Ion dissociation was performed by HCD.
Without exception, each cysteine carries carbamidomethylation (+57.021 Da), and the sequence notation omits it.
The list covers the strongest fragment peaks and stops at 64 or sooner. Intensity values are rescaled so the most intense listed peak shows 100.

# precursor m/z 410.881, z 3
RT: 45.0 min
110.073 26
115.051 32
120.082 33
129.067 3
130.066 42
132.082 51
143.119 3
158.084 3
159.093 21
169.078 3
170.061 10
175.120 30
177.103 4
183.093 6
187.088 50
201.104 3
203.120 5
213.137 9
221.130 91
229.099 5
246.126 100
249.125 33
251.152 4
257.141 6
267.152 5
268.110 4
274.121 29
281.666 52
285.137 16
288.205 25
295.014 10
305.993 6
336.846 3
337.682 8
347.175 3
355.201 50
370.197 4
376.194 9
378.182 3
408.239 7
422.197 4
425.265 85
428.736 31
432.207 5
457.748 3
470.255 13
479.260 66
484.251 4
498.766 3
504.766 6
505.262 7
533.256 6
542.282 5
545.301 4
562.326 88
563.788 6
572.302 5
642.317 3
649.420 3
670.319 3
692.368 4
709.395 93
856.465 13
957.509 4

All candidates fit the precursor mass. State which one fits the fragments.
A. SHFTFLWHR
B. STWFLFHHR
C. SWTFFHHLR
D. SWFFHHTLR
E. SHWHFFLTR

SWTFFHHLR, choice C. Matches among the b and y ions: 2 for A, 6 for B, 14 for C, 6 for D and 2 for E.

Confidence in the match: near certain
Fragment annotation:
- H immonium, 110.073
- F immonium, 120.082
- W immonium, 159.093
- y1, 175.120
- y3^2, 213.137
- internal TF-CO, 221.130
- a2, 246.126
- internal TF, 249.125
- internal HL, 251.152
- internal FH-CO, 257.141
- b2, 274.121
- y4^2, 281.666
- internal FH, 285.137
- y2, 288.205
- a3, 347.175
- y5^2, 355.201
- y3-NH3, 408.239
- internal FHH, 422.197
- y3, 425.265
- y6^2, 428.736
- internal FFH, 432.207
- y7-H2O^2, 470.255
- y7^2, 479.260
- internal TFFH, 533.256
- y4-NH3, 545.301
- y4, 562.326
- y8-NH3^2, 563.788
- y8^2, 572.302
- y5-NH3, 692.368
- y5, 709.395
- y6, 856.465
- y7, 957.509